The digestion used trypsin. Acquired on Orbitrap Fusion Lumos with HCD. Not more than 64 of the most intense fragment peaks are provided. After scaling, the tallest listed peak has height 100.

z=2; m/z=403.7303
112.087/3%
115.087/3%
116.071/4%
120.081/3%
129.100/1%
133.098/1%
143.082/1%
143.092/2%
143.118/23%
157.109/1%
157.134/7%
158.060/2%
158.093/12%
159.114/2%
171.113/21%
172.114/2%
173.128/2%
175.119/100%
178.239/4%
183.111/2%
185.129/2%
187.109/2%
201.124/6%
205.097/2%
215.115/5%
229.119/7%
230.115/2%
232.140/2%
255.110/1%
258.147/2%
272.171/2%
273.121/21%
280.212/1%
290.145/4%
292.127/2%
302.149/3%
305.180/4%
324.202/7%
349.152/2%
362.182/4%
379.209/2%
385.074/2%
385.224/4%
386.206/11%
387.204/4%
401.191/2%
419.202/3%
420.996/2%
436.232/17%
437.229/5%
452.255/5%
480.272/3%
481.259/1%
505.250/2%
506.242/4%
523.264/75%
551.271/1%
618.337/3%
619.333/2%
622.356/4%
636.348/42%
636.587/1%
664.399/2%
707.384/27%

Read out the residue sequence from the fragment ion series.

Precursor at m/z 403.7303 and 2+, hence neutral mass 805.446 Da.

In the y series, reading runs from the C-terminus and begins at water plus a proton (19.018):
y1 175.119: +156.101 = R
y2 232.140: +57.021 = G
y3 379.209: +147.069 = F
y4 436.232: +57.023 = G
y5 523.264: +87.032 = S
y6 636.348: +113.084 = L/I
y7 707.384: +71.036 = A
From the end of the y ladder to the whole peptide (MH+): 99.07 = V

Peptide match VAISGFGR; calc. mass 805.445 Da. The ladders do not distinguish L from I.

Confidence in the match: 0.99
Explained peaks:
ion	m/z
y1	175.119
y2	232.140
y3	379.209
y4	436.232
y5	523.264
y6	636.348
y7	707.384
b2	171.113
y1-H2O	157.109
y1-NH3	158.093
y2-NH3	215.115
y3-NH3	362.182
y4-NH3	419.202
y5-H2O	505.250
y5-NH3	506.242
y6-H2O	618.337
a2	143.118
internal AI-CO	157.134
internal IS-CO	173.128
internal AI	185.129
internal IS	201.124
internal GF	205.097
internal ISG	258.147
internal SGFG	349.152
imm. R-NH3	112.087
imm. F	120.081